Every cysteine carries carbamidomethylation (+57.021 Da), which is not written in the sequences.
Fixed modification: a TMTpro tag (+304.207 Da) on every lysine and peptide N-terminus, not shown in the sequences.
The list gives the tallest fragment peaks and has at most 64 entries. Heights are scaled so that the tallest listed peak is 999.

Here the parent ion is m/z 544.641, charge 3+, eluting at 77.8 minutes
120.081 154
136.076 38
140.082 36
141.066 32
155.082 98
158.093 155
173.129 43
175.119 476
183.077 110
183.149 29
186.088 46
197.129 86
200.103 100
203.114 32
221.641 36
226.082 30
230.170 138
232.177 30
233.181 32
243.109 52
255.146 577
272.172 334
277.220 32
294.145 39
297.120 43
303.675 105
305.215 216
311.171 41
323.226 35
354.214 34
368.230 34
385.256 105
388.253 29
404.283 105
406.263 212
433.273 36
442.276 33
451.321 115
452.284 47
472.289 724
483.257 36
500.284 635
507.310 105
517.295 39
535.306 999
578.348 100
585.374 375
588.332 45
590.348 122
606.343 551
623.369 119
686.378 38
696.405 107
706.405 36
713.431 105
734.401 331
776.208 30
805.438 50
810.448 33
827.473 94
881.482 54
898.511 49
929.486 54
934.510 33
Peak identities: y1 +R 175.119 | y2 +P 272.172 | y3 +L 385.256 | y4 +S 472.289 | y5 +I 585.374 | y6 +Q 713.431 | y7 +N 827.473 | y8 +A 898.511 | b1 +T 406.263 | b2 +E 535.306 | b3 +A 606.343 | b4 +Q 734.401 | b5 +A 805.438 | y1-17 158.093 | y2-17 255.146 | y3-17 368.230 | y6-17 696.405 | y7-17 810.448 | y8-17 881.482 | b2-18 517.295 | b3-18 588.332 | a2 507.310 | a3 578.348 | a4 706.405 | internal AN 186.088 | internal AQ 200.103 | internal NQ 243.109 | tag ion 305.215
Leading candidate: TEAQANQISLPR (secure)
Intensity explained: 69%; Backbone bonds with an ion: 11 of 11; Protein: COMM domain containing 9 (Commd9, Q3MIE7); Residues: 124-135; Protein's organism: Rattus norvegicus; Observed mass: 1630.901 Da

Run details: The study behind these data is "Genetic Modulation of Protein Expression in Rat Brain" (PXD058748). The sample under study is from Rattus norvegicus. Experimental condition: material: whole brain. Proteins were digested with trypsin. Recorded with HCD fragmentation (instrument: Orbitrap Fusion).